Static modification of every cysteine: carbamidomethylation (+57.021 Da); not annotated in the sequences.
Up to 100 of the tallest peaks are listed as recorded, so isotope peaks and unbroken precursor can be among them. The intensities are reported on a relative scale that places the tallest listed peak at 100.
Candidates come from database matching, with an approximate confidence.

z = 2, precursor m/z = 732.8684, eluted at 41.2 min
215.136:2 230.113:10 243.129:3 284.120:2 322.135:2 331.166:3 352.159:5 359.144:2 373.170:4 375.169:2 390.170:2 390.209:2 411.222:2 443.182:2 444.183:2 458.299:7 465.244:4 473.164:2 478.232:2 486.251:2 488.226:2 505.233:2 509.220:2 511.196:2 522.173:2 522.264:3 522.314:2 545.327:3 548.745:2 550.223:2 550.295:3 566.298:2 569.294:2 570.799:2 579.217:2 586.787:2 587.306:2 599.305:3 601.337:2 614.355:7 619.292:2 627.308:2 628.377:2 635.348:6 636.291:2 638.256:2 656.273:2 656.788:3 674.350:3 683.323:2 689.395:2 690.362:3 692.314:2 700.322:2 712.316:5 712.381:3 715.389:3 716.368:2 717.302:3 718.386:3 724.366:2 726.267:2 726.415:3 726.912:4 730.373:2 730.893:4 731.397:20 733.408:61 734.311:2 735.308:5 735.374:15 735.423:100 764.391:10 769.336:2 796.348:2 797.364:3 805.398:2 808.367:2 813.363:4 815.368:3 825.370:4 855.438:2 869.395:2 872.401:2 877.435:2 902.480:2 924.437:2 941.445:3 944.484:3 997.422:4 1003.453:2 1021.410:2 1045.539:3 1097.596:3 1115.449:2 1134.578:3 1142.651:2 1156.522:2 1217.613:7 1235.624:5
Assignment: DVHLGIEPTTATPN - very strong, 99%
Intensity explained: 13%
Bonds covered: 7 of 13
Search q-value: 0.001
Termini: one end was not made by the enzyme
Fragment ions:
230.113: y2
352.159: b3
465.244: b4
522.264: b5
635.348: b6
764.391: b7
813.363: y8-NH3
944.484: b9-H2O
1045.539: b10-H2O
1134.578: b11
1217.613: b12-H2O
1235.624: b12

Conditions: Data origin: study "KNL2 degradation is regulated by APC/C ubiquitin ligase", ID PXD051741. Species sampled: Arabidopsis thaliana. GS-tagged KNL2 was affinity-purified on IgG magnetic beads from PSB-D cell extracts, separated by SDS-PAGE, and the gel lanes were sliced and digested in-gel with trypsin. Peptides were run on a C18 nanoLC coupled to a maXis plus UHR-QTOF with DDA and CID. Peptides were generated by digestion with trypsin. The mass spectrometer used for acquisition was maXis.